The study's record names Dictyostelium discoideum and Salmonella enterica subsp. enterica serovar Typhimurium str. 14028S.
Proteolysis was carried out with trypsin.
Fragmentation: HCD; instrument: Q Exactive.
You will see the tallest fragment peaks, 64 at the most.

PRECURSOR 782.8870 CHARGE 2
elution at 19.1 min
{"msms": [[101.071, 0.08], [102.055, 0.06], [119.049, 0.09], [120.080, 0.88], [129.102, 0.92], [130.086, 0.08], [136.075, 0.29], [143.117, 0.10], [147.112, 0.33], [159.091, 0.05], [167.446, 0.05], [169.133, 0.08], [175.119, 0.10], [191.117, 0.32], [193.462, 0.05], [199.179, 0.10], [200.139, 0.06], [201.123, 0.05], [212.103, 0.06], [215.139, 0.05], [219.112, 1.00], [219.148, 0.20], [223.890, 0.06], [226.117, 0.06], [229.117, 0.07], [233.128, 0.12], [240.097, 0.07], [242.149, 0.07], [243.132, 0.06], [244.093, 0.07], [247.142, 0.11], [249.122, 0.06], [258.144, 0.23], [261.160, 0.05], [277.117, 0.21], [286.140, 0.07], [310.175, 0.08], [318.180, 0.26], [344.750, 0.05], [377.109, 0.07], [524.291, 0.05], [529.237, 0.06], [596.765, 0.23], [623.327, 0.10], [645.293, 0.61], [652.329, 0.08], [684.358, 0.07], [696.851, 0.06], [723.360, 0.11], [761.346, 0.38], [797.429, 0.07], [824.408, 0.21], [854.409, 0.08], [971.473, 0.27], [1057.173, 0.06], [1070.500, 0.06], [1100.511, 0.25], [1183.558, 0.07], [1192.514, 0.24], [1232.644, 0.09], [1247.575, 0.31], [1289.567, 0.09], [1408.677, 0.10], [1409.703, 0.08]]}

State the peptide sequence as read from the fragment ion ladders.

The precursor ion (m/z 782.8870, charge 2+) has a neutral mass of 1563.759 Da.

y ladder from the C-terminus, baseline water + proton = 19.018:
y1 147.112: +128.094 = K
y2 310.175: +163.063 = Y
y 652.329: +342.154 = an open gap
y 723.360: +71.031 = A
y 824.408: +101.048 = T
y 971.473: +147.065 = F
y 1100.511: +129.038 = E
y 1247.575: +147.064 = F
The whole peptide (MH+) lies 317.19 above the last y ion, matching an open gap

b series | from N-terminus | start H+ (1.007):
b2 219.112: +218.105 = tentatively A + F, order unknown
b3 318.180: +99.068 = V

Sequence with mass gaps: [gap 218.105]VFEFTA[gap 342.154]YK.

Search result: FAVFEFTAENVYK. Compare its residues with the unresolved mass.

FA weighs 218.106, for the gap of 218.105.
ENV weighs 342.154, for the gap of 342.154.
Its calculated mass is 1563.761 Da, and the precursor gives 1563.759.

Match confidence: high
Fragment matches: 102.055 (imm. E), 120.080 (imm. F), 129.102 (y(1)-H2O), 130.086 (y(1)-NH3), 136.075 (imm. Y), 147.112 (y(1)), 191.117 (a(2)), 219.112 (b(2)), 219.148 (internal VF-CO), 244.093 (internal EN), 247.142 (internal VF), 249.122 (internal FT), 277.117 (internal FE), 310.175 (y(2)), 318.180 (b(3)), 652.329 (y(5)), 723.360 (y(6)), 824.408 (y(7)), 971.473 (y(8)), 1100.511 (y(9)), 1247.575 (y(10))